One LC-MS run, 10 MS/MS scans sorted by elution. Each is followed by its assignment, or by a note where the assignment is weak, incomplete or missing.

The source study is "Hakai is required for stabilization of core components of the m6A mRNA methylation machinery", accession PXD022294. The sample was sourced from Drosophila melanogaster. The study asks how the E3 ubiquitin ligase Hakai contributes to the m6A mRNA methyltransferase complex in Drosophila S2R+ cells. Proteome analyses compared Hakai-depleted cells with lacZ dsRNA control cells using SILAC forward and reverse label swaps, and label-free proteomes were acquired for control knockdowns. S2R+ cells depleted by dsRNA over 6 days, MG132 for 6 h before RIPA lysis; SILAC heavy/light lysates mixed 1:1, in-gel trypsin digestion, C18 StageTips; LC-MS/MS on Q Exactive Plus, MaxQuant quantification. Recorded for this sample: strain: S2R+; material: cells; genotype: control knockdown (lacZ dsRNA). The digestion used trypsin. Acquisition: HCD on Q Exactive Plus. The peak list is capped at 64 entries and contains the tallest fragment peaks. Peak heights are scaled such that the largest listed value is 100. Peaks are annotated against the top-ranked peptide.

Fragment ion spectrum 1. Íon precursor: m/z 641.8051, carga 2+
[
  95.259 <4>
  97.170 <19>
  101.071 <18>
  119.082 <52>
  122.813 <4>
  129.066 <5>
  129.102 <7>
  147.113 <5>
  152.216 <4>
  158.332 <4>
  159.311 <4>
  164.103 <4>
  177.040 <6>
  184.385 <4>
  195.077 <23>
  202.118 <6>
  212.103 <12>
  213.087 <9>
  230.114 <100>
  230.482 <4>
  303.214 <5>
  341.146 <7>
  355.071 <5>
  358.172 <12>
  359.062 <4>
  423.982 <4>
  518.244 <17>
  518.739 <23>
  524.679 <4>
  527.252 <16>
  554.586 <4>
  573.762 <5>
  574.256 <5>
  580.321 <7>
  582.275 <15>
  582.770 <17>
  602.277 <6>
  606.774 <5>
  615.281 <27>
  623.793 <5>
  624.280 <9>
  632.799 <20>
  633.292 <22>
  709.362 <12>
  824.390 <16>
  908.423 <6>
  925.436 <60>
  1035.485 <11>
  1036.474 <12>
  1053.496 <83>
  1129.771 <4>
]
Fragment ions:
147.113 → y1 +K
303.214 → y2 +R
580.321 → y4 +NY
709.362 → y5 +E
824.390 → y6 +D
925.436 → y7 +T
1053.496 → y8 +Q
527.252 → y8^2+
230.114 → b2 +TQ
358.172 → b3 +Q
129.102 → y1-18
1035.485 → y8-18
1036.474 → y8-17
518.244 → y8-18^2+
518.739 → y8-17^2+
582.275 → y9-18^2+
582.770 → y9-17^2+
212.103 → b2-18
213.087 → b2-17
341.146 → b3-17
202.118 → a2
632.799 → precursor-18^2+
633.292 → precursor-17^2+
101.071 → Imm-Q
Top hit: TQQTDENYRK
Conf.: 99%
Calculated monoisotopic mass: 1281.5949 Da | Residues whose order the peaks leave open: T1-Q2, N7-Y8

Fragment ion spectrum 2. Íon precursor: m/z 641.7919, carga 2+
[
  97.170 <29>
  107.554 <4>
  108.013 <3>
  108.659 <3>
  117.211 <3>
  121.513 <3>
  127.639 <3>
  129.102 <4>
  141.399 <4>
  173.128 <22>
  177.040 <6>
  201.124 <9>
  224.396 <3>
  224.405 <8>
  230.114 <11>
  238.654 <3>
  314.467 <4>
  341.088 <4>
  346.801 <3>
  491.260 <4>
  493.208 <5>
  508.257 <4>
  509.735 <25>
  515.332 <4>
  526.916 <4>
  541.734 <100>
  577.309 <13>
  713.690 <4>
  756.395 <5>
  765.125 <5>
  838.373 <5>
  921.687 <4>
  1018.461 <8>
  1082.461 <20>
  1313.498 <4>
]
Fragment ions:
1082.461 → y9
541.734 → y9^2+
201.124 → b2 +TV
129.102 → y1-18
173.128 → a2
Top hit: TVSGFC(nem)EMGVK
Conf.: 50%

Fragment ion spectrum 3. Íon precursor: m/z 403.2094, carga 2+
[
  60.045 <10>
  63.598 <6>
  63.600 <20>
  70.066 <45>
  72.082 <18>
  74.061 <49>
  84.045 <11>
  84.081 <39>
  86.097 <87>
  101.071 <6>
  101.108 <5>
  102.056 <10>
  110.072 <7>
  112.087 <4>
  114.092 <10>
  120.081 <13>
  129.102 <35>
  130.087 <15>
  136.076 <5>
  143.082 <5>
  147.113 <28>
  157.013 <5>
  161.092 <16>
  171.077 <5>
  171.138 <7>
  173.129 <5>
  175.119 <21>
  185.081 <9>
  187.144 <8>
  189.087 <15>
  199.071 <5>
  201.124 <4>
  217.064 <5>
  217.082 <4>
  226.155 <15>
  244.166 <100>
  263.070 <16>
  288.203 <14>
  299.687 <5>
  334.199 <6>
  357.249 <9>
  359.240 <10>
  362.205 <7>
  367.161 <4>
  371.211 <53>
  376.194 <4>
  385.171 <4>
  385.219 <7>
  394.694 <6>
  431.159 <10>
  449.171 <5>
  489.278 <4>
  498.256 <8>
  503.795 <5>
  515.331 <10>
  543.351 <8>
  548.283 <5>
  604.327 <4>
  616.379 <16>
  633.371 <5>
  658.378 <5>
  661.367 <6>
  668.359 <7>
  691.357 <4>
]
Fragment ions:
147.113 → y1 +K
244.166 → y2 +P
357.249 → y3 +I
543.351 → y5 +SV
658.378 → y6 +D
263.070 → b2 +M(ox)D
449.171 → b4 +SV
129.102 → y1-18
130.087 → y1-17
226.155 → y2-18
199.071 → b2-64
385.171 → b4-64
431.159 → b4-18
498.256 → b5-64
371.211 → precursor-64^2+
394.694 → precursor-17^2+
60.045 → Imm-S
70.066 → Imm-P
72.082 → Imm-V
84.081 → Imm-K-17
86.097 → Imm-L/I
101.108 → Imm-K
Top hit: M(ox)DSVIPK
Conf.: 99%
Calculated monoisotopic mass: 804.4051 Da | Residues whose order the peaks leave open: S3-V4

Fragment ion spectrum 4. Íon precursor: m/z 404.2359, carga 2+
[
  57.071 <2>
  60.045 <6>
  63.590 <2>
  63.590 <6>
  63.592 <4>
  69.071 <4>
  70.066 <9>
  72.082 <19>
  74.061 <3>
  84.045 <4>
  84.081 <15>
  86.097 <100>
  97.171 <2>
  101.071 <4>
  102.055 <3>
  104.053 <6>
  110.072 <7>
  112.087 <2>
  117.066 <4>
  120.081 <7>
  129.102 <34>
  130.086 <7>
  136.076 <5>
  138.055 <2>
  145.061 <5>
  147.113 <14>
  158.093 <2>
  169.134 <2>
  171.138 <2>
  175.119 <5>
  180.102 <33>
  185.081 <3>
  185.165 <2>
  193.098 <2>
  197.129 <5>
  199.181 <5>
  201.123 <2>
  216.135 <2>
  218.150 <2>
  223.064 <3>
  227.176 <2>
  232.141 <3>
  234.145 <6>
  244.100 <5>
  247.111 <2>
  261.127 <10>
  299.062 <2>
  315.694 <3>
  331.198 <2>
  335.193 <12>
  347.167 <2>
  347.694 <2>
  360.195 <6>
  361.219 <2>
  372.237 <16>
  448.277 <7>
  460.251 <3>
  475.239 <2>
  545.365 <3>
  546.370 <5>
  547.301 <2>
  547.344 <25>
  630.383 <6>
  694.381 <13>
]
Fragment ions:
147.113 → y1 +K
234.145 → y2 +S
335.193 → y3 +T
448.277 → y4 +I
547.344 → y5 +V
694.381 → y6 +M(ox)
347.694 → y6^2+
261.127 → b2 +IM(ox)
360.195 → b3 +V
129.102 → y1-18
130.086 → y1-17
216.135 → y2-18
630.383 → y6-64
315.694 → y6-64^2+
197.129 → b2-64
372.237 → precursor-64^2+
247.111 → int. M(ox)V
60.045 → Imm-S
72.082 → Imm-V
74.061 → Imm-T
84.081 → Imm-K-17
86.097 → Imm-L/I
104.053 → Imm-M
Top hit: IM(ox)VITSK
Conf.: 99%
Calculated monoisotopic mass: 806.4572 Da | Organism: Drosophila melanogaster | Residues whose order the peaks leave open: none

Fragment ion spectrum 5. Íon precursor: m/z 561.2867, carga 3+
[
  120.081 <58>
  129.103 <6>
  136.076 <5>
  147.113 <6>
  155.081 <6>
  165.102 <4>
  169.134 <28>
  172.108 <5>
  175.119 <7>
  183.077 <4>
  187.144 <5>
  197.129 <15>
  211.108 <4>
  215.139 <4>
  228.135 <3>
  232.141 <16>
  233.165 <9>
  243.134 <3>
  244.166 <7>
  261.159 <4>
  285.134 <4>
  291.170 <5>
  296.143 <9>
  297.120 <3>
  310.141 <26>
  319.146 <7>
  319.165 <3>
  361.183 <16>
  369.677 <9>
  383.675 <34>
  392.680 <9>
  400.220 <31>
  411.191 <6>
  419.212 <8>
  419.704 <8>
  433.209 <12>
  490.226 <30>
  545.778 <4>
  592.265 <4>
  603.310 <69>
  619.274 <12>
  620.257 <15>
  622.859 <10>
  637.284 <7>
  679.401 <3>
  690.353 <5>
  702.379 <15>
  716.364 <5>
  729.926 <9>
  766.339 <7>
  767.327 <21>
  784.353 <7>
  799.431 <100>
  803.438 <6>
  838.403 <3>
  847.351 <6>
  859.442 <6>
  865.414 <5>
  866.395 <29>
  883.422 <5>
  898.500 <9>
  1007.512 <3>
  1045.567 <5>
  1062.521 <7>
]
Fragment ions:
175.119 → y1 +R
232.141 → y2 +G
361.183 → y3 +E
490.226 → y4 +E
603.310 → y5 +L
702.379 → y6 +V
799.431 → y7 +P
400.220 → y7^2+
898.500 → y8 +V
1045.567 → y9 +F
637.284 → b5
319.146 → b5^2+
784.353 → b6 +F
392.680 → b6^2+
883.422 → b7 +V
183.077 → b2-17
297.120 → b3-17
619.274 → b5-18
620.257 → b5-17
310.141 → b5-18^2+
766.339 → b6-18
767.327 → b6-17
383.675 → b6-18^2+
865.414 → b7-18
866.395 → b7-17
433.209 → b7-18^2+
1062.521 → b9-17
172.108 → a2
169.134 → int. VP-28
197.129 → int. VP
215.139 → int. LE-28
243.134 → int. LE
285.134 → int. HF
120.081 → Imm-F
Top hit: QANWHFVPVLEEGR
Conf.: 99%
Calculated monoisotopic mass: 1680.8372 Da | Organism: Drosophila melanogaster | Residues whose order the peaks leave open: Q1-H5

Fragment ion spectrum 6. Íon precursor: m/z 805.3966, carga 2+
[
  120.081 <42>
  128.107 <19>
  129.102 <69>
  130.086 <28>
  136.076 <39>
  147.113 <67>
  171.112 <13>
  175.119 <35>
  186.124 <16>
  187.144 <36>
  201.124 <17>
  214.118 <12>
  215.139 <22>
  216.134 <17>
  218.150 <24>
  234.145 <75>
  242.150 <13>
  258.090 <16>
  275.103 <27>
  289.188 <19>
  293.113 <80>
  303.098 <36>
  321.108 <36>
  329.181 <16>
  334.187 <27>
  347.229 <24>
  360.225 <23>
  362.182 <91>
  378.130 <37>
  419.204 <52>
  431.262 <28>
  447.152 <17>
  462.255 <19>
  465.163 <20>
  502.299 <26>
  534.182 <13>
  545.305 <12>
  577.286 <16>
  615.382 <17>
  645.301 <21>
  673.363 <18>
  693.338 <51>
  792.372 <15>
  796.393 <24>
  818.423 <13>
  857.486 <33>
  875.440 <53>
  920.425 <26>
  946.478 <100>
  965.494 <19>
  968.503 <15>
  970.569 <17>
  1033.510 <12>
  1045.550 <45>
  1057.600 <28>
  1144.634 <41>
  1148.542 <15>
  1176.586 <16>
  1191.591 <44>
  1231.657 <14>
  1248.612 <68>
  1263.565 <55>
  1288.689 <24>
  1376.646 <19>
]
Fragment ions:
147.113 → y1 +K
234.145 → y2 +S
347.229 → y3 +I
462.255 → y4 +D
577.286 → y5 +D
818.423 → y7 +QL
965.494 → y8 +F
1191.591 → y10 +PE
1248.612 → y11 +G
693.338 → y12^2+ +H
362.182 → b3 +(pyro)-QIH
419.204 → b4 +G
645.301 → b6 +PE
792.372 → b7 +F
920.425 → b8 +Q
1033.510 → b9 +L
1148.542 → b10 +D
1263.565 → b11 +D
1376.646 → b12 +I
129.102 → y1-18
130.086 → y1-17
216.134 → y2-18
334.187 → a3
796.393 → precursor-18^2+
201.124 → int. IS
242.150 → int. QL
120.081 → Imm-F
Top hit: (pyro)-QIHGPEFQLDDISK
Conf.: 99%
Calculated monoisotopic mass: 1608.7784 Da | Organism: Drosophila melanogaster | Residues whose order the peaks leave open: Q1-I2, P5-E6

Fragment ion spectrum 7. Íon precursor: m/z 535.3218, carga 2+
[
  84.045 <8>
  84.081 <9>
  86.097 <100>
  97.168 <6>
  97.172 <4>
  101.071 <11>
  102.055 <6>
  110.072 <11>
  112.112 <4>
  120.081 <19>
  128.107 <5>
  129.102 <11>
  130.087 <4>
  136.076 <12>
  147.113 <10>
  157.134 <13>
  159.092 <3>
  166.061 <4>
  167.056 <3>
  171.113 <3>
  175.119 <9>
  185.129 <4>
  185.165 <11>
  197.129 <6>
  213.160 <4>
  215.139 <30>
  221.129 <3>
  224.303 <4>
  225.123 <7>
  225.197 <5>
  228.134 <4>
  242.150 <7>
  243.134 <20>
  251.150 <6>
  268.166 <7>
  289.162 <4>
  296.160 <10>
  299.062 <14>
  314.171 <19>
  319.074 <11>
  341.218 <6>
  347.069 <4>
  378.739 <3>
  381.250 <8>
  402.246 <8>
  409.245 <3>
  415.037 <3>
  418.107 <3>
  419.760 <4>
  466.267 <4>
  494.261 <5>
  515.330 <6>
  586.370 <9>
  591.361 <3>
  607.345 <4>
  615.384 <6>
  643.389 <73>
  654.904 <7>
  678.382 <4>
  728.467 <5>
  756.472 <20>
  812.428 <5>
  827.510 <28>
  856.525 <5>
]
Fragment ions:
175.119 → y1 +R
289.162 → y2 +N
402.246 → y3 +L
515.330 → y4 +L
586.370 → y5 +A
643.389 → y6 +G
756.472 → y7 +I
378.739 → y7^2+
827.510 → y8 +A
243.134 → b2 +EL
314.171 → b3 +A
225.123 → b2-18
296.160 → b3-18
409.245 → b4-18
466.267 → b5-18
102.055 → a1
215.139 → a2
157.134 → int. LA-28
171.113 → int. IG
185.129 → int. LA
228.134 → int. LN
242.150 → int. AIG
341.218 → int. LLN
84.045 → Imm-E-18
86.097 → Imm-L/I
Top hit: ELAIGALLNR
Conf.: 99%
Calculated monoisotopic mass: 1068.6291 Da | Residues whose order the peaks leave open: E1-L2

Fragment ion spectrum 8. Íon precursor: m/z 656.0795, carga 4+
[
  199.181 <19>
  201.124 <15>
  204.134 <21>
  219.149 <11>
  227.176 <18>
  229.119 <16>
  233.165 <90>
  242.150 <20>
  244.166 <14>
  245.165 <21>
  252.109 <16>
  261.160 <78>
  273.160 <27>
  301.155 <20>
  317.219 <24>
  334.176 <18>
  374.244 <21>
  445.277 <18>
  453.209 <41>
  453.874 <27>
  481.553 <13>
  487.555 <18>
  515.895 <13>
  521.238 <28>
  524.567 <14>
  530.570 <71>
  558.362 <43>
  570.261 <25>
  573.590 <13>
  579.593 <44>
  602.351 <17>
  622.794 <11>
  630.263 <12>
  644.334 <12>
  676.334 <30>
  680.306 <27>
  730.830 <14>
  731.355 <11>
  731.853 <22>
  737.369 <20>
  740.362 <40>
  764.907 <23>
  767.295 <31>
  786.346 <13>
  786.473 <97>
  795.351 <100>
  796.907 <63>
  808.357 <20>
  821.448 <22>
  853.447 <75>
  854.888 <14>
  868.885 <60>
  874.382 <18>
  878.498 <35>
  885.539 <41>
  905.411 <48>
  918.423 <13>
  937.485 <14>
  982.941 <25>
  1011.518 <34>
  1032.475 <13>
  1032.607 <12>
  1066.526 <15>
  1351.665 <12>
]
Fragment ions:
204.134 → y2 +GK
317.219 → y3 +L
445.277 → y4 +Q
558.362 → y5 +I
786.473 → y7 +EV
885.539 → y8 +V
1032.607 → y9 +F
252.109 → b2 +HN
767.295 → b7
622.794 → b11^2+
680.306 → b12^2+ +D
453.874 → b12^3+
730.830 → b13^2+ +T
487.555 → b13^3+
795.351 → b14^2+ +E
530.570 → b14^3+
868.885 → b15^2+ +F
579.593 → b15^3+
918.423 → b16^2+ +V
982.941 → b17^2+ +E
1032.475 → b18^2+ +V
786.346 → b14-18^2+
201.124 → int. DL-28
229.119 → int. DL
242.150 → int. IQ
Top hit: HNDLGDDIRAHDTEFVEVIQLGK
Conf.: 99%
Calculated monoisotopic mass: 2620.2881 Da | Organism: Drosophila melanogaster | Residues whose order the peaks leave open: H1-N2, D3-D7, I8-H11, G22-K23
Probable second peptide in the scan: FLILQGEVESIAM(ox)M(ox)KPK (3+), giving y2 244.166, b2 261.160, b3 374.244, y6 737.369, y8 937.485, y9 1066.526, y12 1351.665

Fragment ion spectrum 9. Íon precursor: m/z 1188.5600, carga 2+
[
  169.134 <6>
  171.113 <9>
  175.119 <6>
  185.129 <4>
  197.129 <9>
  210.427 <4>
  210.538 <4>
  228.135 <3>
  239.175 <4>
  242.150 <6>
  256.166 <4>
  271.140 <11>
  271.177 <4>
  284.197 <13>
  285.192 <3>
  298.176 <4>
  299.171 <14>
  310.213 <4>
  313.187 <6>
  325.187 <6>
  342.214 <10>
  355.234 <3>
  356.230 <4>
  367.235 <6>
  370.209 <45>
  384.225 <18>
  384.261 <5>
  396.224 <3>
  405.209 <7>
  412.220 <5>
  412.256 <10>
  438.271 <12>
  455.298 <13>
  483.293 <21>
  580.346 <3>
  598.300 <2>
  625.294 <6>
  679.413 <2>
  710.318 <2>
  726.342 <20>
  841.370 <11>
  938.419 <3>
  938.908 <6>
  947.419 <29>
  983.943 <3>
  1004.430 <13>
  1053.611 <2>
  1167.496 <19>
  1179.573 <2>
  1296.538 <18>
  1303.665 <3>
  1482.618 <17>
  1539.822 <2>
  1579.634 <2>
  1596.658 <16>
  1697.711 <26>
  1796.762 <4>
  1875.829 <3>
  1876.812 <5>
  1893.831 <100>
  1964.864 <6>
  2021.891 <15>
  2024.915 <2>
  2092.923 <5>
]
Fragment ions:
175.119 → y1 +R
405.209 → y3 +TE
625.294 → y5 +GY
726.342 → y6 +T
841.370 → y7 +D
1004.430 → y8 +Y
1167.496 → y9 +Y
1296.538 → y10 +E
1482.618 → y11 +W
1596.658 → y12 +N
1697.711 → y13 +T
1796.762 → y14 +V
1893.831 → y15 +P
947.419 → y15^2+
1964.864 → y16 +A
2021.891 → y17 +G
2092.923 → y18 +A
171.113 → b2 +VA
284.197 → b3 +I
355.234 → b4 +A
412.256 → b5 +G
483.293 → b6 +A
580.346 → b7 +P
679.413 → b8 +V
1579.634 → y12-17
1875.829 → y15-18
1876.812 → y15-17
938.419 → y15-18^2+
938.908 → y15-17^2+
384.261 → a5
455.298 → a6
169.134 → int. PV-28
185.129 → int. AI
197.129 → int. PV
242.150 → int. IAG
256.166 → int. AIA
298.176 → int. PVT
313.187 → int. AIAG
325.187 → int. GAPV
412.220 → int. PVTN
598.300 → int. PVTNW
Top hit: VAIAGAPVTNWEYYDTGYTER
Conf.: 99%
Calculated monoisotopic mass: 2375.1070 Da | Residues whose order the peaks leave open: V1-A2, G17-Y18, T19-E20

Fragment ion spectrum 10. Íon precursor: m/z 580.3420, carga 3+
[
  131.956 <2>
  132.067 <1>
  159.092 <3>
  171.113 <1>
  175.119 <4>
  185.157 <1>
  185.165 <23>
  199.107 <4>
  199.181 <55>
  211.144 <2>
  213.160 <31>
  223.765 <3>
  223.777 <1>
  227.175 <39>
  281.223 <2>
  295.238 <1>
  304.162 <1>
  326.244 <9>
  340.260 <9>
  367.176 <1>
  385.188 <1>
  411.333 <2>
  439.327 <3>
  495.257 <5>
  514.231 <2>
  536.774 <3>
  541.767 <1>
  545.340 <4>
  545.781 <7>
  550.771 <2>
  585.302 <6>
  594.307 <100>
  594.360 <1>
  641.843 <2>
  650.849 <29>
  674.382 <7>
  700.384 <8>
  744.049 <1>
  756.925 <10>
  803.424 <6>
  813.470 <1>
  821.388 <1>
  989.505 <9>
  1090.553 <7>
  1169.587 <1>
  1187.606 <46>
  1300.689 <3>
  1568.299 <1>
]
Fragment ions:
175.119 → y1 +R
304.162 → y2 +E
545.340 → y4 +KL
674.382 → y5 +E
803.424 → y6 +E
989.505 → y7 +W
495.257 → y7^2+
1090.553 → y8 +T
545.781 → y8^2+
1187.606 → y9 +P
594.307 → y9^2+
1300.689 → y10 +I
650.849 → y10^2+
700.384 → y11^2+ +V
756.925 → y12^2+ +I
813.470 → y13^2+ +L
227.175 → b2 +LL
340.260 → b3 +I
439.327 → b4 +V
536.774 → y8-18^2+
1169.587 → y9-18
585.302 → y9-18^2+
641.843 → y10-18^2+
199.181 → a2
411.333 → a4
171.113 → int. PT-28
185.165 → int. IV-28
199.107 → int. PT
211.144 → int. IP
213.160 → int. IV
326.244 → int. LIV
367.176 → int. PTW-18
385.188 → int. PTW
514.231 → int. PTWE
159.092 → Imm-W
Top hit: LLIVIPTWEEKLER
Conf.: 99%
Calculated monoisotopic mass: 1738.0029 Da | Residues whose order the peaks leave open: K11-L12